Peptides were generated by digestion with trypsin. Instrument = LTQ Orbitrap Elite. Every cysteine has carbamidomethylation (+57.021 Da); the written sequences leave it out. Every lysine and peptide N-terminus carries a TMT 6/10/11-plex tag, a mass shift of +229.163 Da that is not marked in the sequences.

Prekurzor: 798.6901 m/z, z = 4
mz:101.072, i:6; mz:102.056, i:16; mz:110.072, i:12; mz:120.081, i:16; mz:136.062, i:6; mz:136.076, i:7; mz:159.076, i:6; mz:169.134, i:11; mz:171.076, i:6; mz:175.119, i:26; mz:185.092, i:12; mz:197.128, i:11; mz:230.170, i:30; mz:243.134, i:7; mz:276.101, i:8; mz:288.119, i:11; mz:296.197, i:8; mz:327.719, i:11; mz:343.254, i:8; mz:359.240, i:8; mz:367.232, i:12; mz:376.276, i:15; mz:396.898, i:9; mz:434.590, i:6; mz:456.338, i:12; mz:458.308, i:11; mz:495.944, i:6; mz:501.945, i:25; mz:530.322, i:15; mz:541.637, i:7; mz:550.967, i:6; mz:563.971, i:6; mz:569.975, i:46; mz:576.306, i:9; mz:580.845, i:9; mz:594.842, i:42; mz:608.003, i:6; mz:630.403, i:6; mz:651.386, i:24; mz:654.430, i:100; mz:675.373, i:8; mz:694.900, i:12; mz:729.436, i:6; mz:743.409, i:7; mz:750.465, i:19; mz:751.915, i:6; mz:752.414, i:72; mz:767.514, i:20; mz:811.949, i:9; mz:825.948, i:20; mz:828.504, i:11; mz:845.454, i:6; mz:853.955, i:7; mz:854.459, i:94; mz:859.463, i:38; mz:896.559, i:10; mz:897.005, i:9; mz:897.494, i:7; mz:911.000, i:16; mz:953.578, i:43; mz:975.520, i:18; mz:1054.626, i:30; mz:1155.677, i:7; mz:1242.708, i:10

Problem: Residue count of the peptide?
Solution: Peptide length = 25 residues.

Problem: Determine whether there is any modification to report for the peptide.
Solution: No, none.

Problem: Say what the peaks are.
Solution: 102.06 = immonium E, 110.07 = immonium H, 120.08 = immonium F, 159.08 = int(TG), 169.13 = int(PV-CO), 175.12 = y1, 197.13 = int(PV), 230.17 = whole tag, 243.13 = int(EL), 288.12 = int(TGE), 296.20 = int(PVV), 327.72 = y6 2+, 359.24 = y3, 367.23 = int(PVVA), 396.90 = b6 3+, 434.59 = b7 3+, 458.31 = y4, 501.95 = b9 3+, 530.32 = b5 2+, 550.97 = b10 3+, 569.98 = b11 3+, 594.84 = b6 2+, 651.39 = b7 2+, 654.43 = y6, 694.90 = b8 2+, 743.41 = b9-H2O 2+, 752.41 = b9 2+, 767.51 = y7, 825.95 = b10 2+, 845.45 = b11-H2O 2+, 854.46 = b11 2+, 896.56 = y8, 911.00 = b12 2+, 953.58 = y9, 975.52 = b13 2+, 1054.63 = y10, 1155.68 = y11, 1242.71 = y12

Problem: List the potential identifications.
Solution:
  KTFSHELSDFGLESTTGEIPVVAIR [secure, 99%]

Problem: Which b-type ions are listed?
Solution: b5, b6, b7, b8, b9, b10, b11, b12 and b13.

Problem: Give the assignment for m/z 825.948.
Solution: The peak at m/z 825.948 is the ion b10 2+, which here means the first 10 residues (KTFSHELSDF), charge 2+.

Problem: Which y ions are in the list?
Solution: y1, y3, y4, y6, y7, y8, y9, y10, y11 and y12.

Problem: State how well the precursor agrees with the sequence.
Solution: The calculated value is m/z 798.6893, and the resulting error is +1.0 ppm.